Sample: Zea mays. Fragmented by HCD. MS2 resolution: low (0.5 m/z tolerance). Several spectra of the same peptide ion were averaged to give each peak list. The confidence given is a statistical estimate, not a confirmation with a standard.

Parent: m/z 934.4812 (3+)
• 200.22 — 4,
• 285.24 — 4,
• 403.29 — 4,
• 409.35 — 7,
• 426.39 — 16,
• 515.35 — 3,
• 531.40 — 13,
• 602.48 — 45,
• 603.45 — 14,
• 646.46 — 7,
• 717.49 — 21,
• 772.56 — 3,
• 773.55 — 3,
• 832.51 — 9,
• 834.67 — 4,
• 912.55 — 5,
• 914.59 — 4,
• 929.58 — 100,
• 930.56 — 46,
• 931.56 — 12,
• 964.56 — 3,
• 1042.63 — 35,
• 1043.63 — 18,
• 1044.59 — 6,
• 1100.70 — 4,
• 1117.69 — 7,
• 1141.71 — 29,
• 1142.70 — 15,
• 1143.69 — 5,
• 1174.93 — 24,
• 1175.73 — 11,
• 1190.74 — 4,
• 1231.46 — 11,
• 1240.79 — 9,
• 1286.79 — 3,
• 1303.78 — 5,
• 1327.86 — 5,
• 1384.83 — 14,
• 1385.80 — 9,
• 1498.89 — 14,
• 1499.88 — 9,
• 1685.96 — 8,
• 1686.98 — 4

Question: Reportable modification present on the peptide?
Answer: No, there is none to report.

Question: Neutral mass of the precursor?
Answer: Subtract 1.00728 from the m/z and multiply the result by 3: 2800.422 Da.

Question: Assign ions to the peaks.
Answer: 531.40: y4; 602.48: y5; 717.49: y6; 832.51: y7; 929.58: y8; 1042.63: y9; 1141.71: y10; 1240.79: y11; 1327.86: y12; 1384.83: y13; 1498.89: y14; 1174.93: y21(2+); 1231.46: y22(2+); 1117.69: b11; 1303.78: b12; 285.24: y2-H2O; 912.55: y8-NH3; 1286.79: b12-NH3; 200.22: a3; 426.39: a5; 646.46: a7; 603.45: y5 13C; 930.56: y8 13C; 1043.63: y9 13C; 1142.70: y10 13C; 1385.80: y13 13C; 1499.88: y14 13C

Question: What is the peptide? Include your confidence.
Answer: LGGLIGYDNTLWNGSVVLPDDAPMRK
Estimated confidence: very high, 99%
Competing matches: n/a

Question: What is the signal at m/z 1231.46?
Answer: m/z 1231.46: y22(2+), the last 22 residues (IGYDNTLWNGSVVLPDDAPMRK), charge 2+.

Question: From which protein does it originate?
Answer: Caffeoyl-CoA O-methyltransferase 1 (CCOAOMT1, Q9XGD6), residues 193 to 218.

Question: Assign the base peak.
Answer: The ion y8 accounts for m/z 929.58: the last 8 residues (PDDAPMRK), charge 1+.